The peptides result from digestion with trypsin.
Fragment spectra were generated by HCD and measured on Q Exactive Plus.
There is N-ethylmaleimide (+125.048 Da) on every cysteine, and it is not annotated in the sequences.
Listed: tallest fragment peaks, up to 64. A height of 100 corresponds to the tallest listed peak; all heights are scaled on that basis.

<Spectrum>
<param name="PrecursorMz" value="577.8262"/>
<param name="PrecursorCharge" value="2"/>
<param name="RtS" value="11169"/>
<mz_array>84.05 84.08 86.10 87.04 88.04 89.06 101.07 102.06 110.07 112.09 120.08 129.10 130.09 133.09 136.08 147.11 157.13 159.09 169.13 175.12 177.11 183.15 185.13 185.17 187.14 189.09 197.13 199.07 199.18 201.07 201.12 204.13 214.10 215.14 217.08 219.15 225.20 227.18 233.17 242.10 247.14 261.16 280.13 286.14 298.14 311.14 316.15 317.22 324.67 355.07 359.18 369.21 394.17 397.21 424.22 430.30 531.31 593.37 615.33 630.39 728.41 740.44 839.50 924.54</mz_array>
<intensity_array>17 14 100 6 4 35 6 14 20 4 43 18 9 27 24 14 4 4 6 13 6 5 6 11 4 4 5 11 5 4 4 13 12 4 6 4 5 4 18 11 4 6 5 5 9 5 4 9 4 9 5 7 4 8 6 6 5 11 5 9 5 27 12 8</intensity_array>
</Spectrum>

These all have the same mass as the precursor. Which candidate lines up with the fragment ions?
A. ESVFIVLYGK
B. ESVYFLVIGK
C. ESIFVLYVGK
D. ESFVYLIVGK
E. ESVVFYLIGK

Pick E, ESVVFYLIGK. b and y ions with a match: 5 for A, 6 for B, 3 for C, 3 for D and 9 for E.

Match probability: 99%
Interpreted peaks:
y1	147.11
y2	204.13
y3	317.22
y4	430.30
y5	593.37
y6	740.44
y7	839.50
b2	217.08
b3	316.15
y1-18	129.10
y1-17	130.09
b2-18	199.07
b3-18	298.14
b4-18	397.21
a1	102.06
a2	189.09
int. LI-28	199.18
int. VF-28	219.15
int. LI	227.18
int. VF	247.14
int. FY	311.14
int. FYL	424.22
imm. E-18	84.05
imm. K-17	84.08
imm. L/I	86.10
imm. F	120.08
imm. Y	136.08